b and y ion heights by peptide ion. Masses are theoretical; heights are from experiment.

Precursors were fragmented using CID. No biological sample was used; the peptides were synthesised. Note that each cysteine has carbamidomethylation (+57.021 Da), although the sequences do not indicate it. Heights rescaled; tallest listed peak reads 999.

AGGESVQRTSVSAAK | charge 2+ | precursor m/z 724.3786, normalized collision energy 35
218.150	117	y2
289.187	161	y3
315.130	63	b4
332.187	4	y7(2+)
376.219	486	y4
393.199	9	b8(2+)
402.162	27	b5
410.238	22	y8(2+)
474.267	41	y9(2+)
475.287	114	y5
487.239	56	b10(2+)
501.230	46	b6
562.320	234	y6
567.317	999	y11(2+)
580.289	90	b12(2+)
615.807	73	b13(2+)
629.289	41	b7
631.839	56	y12(2+)
651.326	98	b14(2+)
660.349	242	y13(2+)
663.367	215	y7
688.860	103	y14(2+)
785.390	248	b8
819.468	223	y8
886.438	168	b9
947.527	290	y9
973.470	226	b10
1046.595	108	y10
1072.538	796	b11
1133.627	127	y11
1159.570	308	b12
1230.607	706	b13
1262.670	7	y12
1301.644	902	b14
1319.691	215	y13
1376.713	1	y14

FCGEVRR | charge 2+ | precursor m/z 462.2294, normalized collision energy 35
175.119	453	y1
280.169	115	y4(2+)
308.106	544	b2
308.680	544	y5(2+)
331.220	89	y2
365.128	113	b3
375.174	52	b6(2+)
388.695	539	y6(2+)
430.288	999	y3
494.170	205	b4
559.331	71	y4
593.239	49	b5
616.353	367	y5
749.340	669	b6
776.383	83	y6

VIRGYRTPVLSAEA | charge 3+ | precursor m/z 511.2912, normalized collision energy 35
185.134	2	b3(2+)
213.160	2	b2
219.098	25	y2
290.135	12	y3
295.176	4	b5(2+)
369.261	3	b3
373.227	5	b6(2+)
377.167	22	y4
423.751	15	b7(2+)
426.282	14	b4
472.264	51	y9(2+)
472.277	51	b8(2+)
521.811	50	b9(2+)
578.353	182	b10(2+)
582.306	2	y11(2+)
589.319	3	y6
589.346	3	b5
621.870	100	b11(2+)
657.388	291	b12(2+)
660.357	5	y12(2+)
686.372	13	y7
721.909	999	b13(2+)
745.447	2	b6
787.420	3	y8
846.494	1	b7
943.521	1	y9
943.547	1	b8
1042.616	1	b9

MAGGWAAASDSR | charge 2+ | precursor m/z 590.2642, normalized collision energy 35
175.119	38	y1
203.085	77	b2
260.106	37	b3
262.151	278	y2
303.646	1	y6(2+)
317.128	60	b4
339.164	3	y7(2+)
377.178	119	y3
432.204	35	y8(2+)
464.210	367	y4
489.225	97	y10(2+)
503.207	427	b5
524.744	95	y11(2+)
535.247	592	y5
574.244	388	b6
606.284	742	y6
645.281	263	b7
677.321	999	y7
716.318	201	b8
803.350	54	b9
863.401	208	y8
918.377	225	b10
920.422	93	y9
977.444	391	y10
1005.409	13	b11
1048.481	56	y11

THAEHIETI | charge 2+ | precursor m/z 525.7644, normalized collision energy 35
233.150	171	y2
239.114	118	b2
288.630	12	b5(2+)
310.151	30	b3
345.172	39	b6(2+)
362.192	55	y3
371.193	6	y6(2+)
406.711	13	y7(2+)
409.693	300	b7(2+)
439.194	59	b4
460.217	999	b8(2+)
475.241	72	y8(2+)
475.276	72	y4
576.253	69	b5
612.335	27	y5
689.337	155	b6
741.378	17	y6
812.415	194	y7
818.379	278	b7
919.427	38	b8

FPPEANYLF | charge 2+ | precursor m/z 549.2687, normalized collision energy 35
166.086	471	y1
245.128	29	b2
279.170	145	y2
342.181	13	b3
442.234	109	y3
471.224	415	b4
542.261	179	b5
556.277	10	y4
627.314	141	y5
656.304	164	b6
756.356	24	y6
819.367	334	b7
853.409	30	y7
932.451	999	b8
950.462	97	y8

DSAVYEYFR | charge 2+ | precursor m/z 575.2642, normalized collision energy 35
175.119	14	y1
203.066	17	b2
274.103	172	b3
322.187	63	y2
373.172	337	b4
389.182	7	y5(2+)
438.716	14	y6(2+)
474.235	54	y7(2+)
485.251	96	y3
517.751	5	y8(2+)
536.235	84	b5
614.293	174	y4
665.278	51	b6
777.357	999	y5
828.341	45	b7
876.425	186	y6
947.462	77	y7
975.409	27	b8
1034.494	1	y8

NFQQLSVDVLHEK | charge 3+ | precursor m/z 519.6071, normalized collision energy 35
147.113	2	y1
207.111	1	y3(2+)
262.119	125	b2
276.155	31	y2
313.187	14	y5(2+)
370.701	27	y6(2+)
390.177	59	b3
413.214	32	y3
420.235	44	y7(2+)
463.751	83	y8(2+)
520.293	3	y9(2+)
526.298	30	y4
584.322	233	y10(2+)
625.367	37	y5
631.320	93	b5
641.333	43	b11(2+)
648.351	999	y11(2+)
718.352	87	b6
721.886	210	y12(2+)
740.394	80	y6
817.420	2	b7
839.462	32	y7
926.494	21	y8
932.447	8	b8
1039.578	10	y9
1167.637	1	y10

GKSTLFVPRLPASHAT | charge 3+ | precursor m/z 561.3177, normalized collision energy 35
186.124	166	b2
191.103	16	y2
208.100	8	y4(2+)
244.147	4	b5(2+)
273.156	31	b3
292.145	1	y6(2+)
328.162	25	y3
367.216	6	b7(2+)
374.203	25	b4
415.194	28	y4
415.742	28	b8(2+)
475.264	144	y9(2+)
486.231	68	y5
487.287	118	b5
524.799	125	y10(2+)
550.335	328	b10(2+)
583.283	53	y6
598.333	410	y11(2+)
598.861	410	b11(2+)
634.356	53	b6
634.380	53	b12(2+)
654.875	220	y12(2+)
677.896	79	b13(2+)
696.367	124	y7
705.399	446	y13(2+)
733.424	67	b7
746.425	328	b14(2+)
748.915	999	y14(2+)
781.944	48	b15(2+)
830.477	11	b8
852.469	3	y8
949.521	174	y9
986.578	2	b9
1048.590	21	y10
1099.662	1	b10
1195.658	15	y11
1196.715	9	b11
1267.752	1	b12
1308.742	2	y12

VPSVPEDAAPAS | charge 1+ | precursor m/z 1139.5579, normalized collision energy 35
345.177	9	y4
383.229	26	b4
416.214	4	y5
480.282	9	b5
531.241	4	y6
609.324	69	b6
660.284	57	y7
724.351	220	b7
757.336	958	y8
795.388	136	b8
856.405	108	y9
866.425	999	b9
943.437	40	y10
963.478	40	b10
1034.515	290	b11
1040.490	91	y11

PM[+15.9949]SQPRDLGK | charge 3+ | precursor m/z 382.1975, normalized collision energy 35
147.113	72	y1
204.134	36	y2
245.095	94	b2
317.218	720	y3
332.127	18	b3
343.203	134	y6(2+)
407.233	20	y7(2+)
414.687	999	b7(2+)
432.245	72	y4
450.749	543	y8(2+)
460.186	48	b4
471.229	77	b8(2+)
499.740	247	b9(2+)
524.266	491	y9(2+)
557.239	23	b5
588.346	1	y5
685.399	42	y6
713.340	4	b6
813.458	2	y7
900.490	1	y8

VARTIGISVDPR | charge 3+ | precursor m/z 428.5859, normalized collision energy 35
136.589	1	y2(2+)
171.113	8	b2
175.119	8	y1
194.103	2	y3(2+)
243.637	13	y4(2+)
272.172	603	y2
287.153	112	y5(2+)
299.687	4	b6(2+)
327.214	8	b3
343.695	29	y6(2+)
356.229	119	b7(2+)
372.206	10	y7(2+)
387.199	94	y3
399.745	119	b8(2+)
449.279	26	b9(2+)
479.272	1	y9(2+)
486.267	79	y4
506.793	999	b10(2+)
541.346	31	b5
555.319	6	b11(2+)
557.322	16	y10(2+)
573.299	171	y5
592.841	11	y11(2+)
598.367	36	b6
686.383	7	y6
711.451	170	b7
743.405	6	y7
798.483	14	b8

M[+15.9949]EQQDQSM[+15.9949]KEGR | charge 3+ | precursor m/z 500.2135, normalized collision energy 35
232.140	260	y2
277.085	123	b2
361.183	150	y3
362.176	273	y6(2+)
405.144	315	b3
426.206	352	y7(2+)
483.719	423	y8(2+)
489.278	201	y4
533.202	31	b4
547.748	593	y9(2+)
569.729	67	b9(2+)
611.778	999	y10(2+)
634.250	135	b10(2+)
648.229	133	b5
676.299	179	y11(2+)
776.288	29	b6
863.320	10	b7

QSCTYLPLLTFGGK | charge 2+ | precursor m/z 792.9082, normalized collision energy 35
261.156	13	y3
368.224	4	y7(2+)
376.129	16	b3
408.224	47	y4
473.292	4	y9(2+)
477.176	23	b4
509.272	118	y5
554.824	1	y10(2+)
605.348	246	y11(2+)
622.356	100	y6
640.240	45	b5
685.363	57	y12(2+)
728.879	18	y13(2+)
735.440	84	y7
753.324	104	b6
832.493	999	y8
850.376	2	b7
945.577	459	y9
963.460	14	b8
1076.544	31	b9
1108.640	144	y10
1177.592	16	b10
1209.688	81	y11
1324.661	7	b11
1369.718	51	y12
1381.682	1	b12
1438.703	7	b13
1456.750	8	y13